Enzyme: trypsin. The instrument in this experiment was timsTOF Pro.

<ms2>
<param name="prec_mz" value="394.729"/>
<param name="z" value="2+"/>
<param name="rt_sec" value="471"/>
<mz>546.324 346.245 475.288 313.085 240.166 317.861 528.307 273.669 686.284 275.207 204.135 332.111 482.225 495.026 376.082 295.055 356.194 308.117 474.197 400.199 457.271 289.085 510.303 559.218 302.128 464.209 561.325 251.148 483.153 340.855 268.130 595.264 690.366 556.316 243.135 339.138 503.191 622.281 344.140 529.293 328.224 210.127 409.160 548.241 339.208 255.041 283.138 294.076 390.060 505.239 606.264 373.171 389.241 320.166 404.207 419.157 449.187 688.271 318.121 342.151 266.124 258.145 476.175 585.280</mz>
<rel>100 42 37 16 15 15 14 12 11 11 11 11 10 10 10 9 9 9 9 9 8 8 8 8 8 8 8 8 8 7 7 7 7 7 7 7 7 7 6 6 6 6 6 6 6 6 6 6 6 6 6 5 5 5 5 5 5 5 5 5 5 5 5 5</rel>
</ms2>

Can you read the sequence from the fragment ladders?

The 2+ precursor at m/z 394.729 corresponds to a neutral mass of 787.443 Da.

With water plus a proton (19.018) as the starting point, the y ladder from the C-terminus reads:
y2 275.207: +256.189 = a mass that would fit K + K
y3 346.245: +71.038 = A
y4 475.288: +129.043 = E
y5 546.324: +71.036 = A
Subtract the last y ion from the whole peptide (MH+): 242.13 = perhaps E + L/I, or K + N (order unknown)

These steps get as far as (242.13 Da)AEA(256.189 Da), leaving the gaps open.

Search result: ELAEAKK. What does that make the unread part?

EL weighs 242.127, for the gap of 242.13.
KK weighs 256.190, for the gap of 256.189.
The whole peptide comes to 787.444 Da, against 787.443 measured.

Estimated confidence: very likely
Ions assigned:
| m/z | ion |
|---|---|
| 243.135 | b2 |
| 273.669 | y5^2 |
| 275.207 | y2 |
| 346.245 | y3 |
| 457.271 | y4-H2O |
| 475.288 | y4 |
| 528.307 | y5-H2O |
| 529.293 | y5-NH3 |
| 546.324 | y5 |